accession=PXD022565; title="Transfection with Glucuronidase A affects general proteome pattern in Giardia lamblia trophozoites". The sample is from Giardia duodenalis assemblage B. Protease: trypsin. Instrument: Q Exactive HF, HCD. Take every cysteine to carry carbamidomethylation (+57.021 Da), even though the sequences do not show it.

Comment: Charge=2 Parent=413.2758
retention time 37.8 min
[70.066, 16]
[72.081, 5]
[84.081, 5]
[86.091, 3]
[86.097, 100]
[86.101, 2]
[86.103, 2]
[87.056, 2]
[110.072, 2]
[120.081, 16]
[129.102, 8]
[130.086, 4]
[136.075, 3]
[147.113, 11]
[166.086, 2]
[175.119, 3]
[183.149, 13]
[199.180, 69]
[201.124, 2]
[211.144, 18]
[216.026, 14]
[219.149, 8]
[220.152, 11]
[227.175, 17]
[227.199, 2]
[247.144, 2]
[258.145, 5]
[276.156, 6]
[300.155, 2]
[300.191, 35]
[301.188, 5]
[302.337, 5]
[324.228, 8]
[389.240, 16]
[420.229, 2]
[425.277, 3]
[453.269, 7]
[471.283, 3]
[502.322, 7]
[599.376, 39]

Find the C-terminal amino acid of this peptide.
K = lysine.

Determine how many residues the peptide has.
It has 7 residues.

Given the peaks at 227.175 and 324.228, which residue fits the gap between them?
Measured gap 97.053 versus residue mass 97.053: a match to proline (P).

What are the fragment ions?
147.113 (y1 +K) | 276.156 (y2 +E) | 389.240 (y3 +L) | 502.322 (y4 +L) | 599.376 (y5 +P) | 300.191 (y5^2) | 227.175 (b2 +LL) | 324.228 (b3 +P) | 129.102 (y1-18) | 130.086 (y1-17) | 258.145 (y2-18) | 199.180 (a2) | 183.149 (int(LP-28)) | 211.144 (int(LP)) | 453.269 (int(PLLE)) | 70.066 (immonium P) | 84.081 (immonium K-17) | 86.097 (immonium L/I)

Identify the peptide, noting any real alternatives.
LLPLLEK, probability 99%

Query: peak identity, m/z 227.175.
The m/z 227.175 peak is b2, meaning the first 2 residues (LL), charge 1+.

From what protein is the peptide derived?
6-phosphogluconate dehydrogenase, decarboxylating (QR46_0715, A0A132NYX2), residues 150 to 156.